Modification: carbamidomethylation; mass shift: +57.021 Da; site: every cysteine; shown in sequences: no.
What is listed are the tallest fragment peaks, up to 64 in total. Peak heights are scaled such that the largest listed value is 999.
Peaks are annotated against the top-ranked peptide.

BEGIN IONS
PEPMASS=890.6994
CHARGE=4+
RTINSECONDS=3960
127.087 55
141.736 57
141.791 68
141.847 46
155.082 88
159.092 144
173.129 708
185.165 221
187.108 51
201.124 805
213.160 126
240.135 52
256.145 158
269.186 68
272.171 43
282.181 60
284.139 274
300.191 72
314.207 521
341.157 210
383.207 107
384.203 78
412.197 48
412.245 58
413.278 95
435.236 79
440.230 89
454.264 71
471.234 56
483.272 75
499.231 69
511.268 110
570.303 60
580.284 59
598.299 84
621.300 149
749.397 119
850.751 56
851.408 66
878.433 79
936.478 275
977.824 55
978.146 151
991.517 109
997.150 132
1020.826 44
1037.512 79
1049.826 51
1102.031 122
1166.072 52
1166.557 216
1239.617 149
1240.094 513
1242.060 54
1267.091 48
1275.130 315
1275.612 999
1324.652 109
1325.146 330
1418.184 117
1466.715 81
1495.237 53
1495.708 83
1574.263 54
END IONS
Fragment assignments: 127.087 (int. GP-CO); 155.082 (int. GP); 159.092 (imm. W); 173.129 (a2); 185.165 (int. IV-CO); 187.108 (int. VS); 201.124 (b2); 213.160 (int. IV); 256.145 (int. PW-CO); 272.171 (y2); 282.181 (int. IVS-H2O); 284.139 (int. PW); 300.191 (int. IVS); 314.207 (b3); 383.207 (int. PWV); 413.278 (b4); 435.236 (y3); 440.230 (int. GPWV); 621.300 (y5); 749.397 (y6); 850.751 (y21³⁺); 878.433 (y7); 936.478 (y15²⁺); 978.146 (y24³⁺); 991.517 (y8); 997.150 (y25³⁺); 1020.826 (y26³⁺); 1037.512 (y17²⁺); 1049.826 (y27³⁺); 1102.031 (y18²⁺); 1166.557 (y19²⁺); 1240.094 (y20²⁺); 1267.091 (y21-NH3²⁺); 1275.612 (y21²⁺); 1325.146 (y22²⁺); 1418.184 (y23²⁺); 1466.715 (y24²⁺); 1495.237 (y25²⁺); 1574.263 (y27²⁺)
Interpretation: SIIVSAGPWVAFEQ[+0.9840]SN[+0.9840]FRGEMFILEKGEYPR (99%)
Modifications: deamidation on Q14 and deamidation on N16 | Theoretical neutral mass: 3558.7493 Da | Precursor mass error: +5.4 ppm | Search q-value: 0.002 | Measured neutral mass: 3558.768 Da

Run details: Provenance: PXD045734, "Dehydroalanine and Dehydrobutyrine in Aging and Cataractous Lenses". The biological material was derived from Homo sapiens. Conditions of this sample: material: lens fiber cells; extract: urea-insoluble fraction; lens region: inner nucleus. Proteins were digested with trypsin. Peptides were fragmented with HCD and the spectra were recorded on Q Exactive.